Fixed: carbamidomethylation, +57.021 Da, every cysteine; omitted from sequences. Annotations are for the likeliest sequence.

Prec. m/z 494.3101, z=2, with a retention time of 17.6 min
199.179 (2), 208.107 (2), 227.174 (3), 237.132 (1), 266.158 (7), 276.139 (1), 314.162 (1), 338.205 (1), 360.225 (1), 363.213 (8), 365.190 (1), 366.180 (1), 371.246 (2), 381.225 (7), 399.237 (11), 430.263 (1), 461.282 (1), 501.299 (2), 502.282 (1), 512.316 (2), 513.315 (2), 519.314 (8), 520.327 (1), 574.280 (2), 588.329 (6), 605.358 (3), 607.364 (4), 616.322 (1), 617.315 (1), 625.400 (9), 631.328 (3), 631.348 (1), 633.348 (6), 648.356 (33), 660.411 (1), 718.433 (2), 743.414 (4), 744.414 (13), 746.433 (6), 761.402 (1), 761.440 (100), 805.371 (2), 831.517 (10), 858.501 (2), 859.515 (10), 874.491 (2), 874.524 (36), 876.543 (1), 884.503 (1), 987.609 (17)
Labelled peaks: nothing assigned
Peptide: unknown

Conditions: The material is from Caulobacter vibrioides NA1000. Sample conditions: strain: NA1000; material: whole cells. The peptides come from proteins digested with trypsin. The mass spectrometer was timsTOF Pro.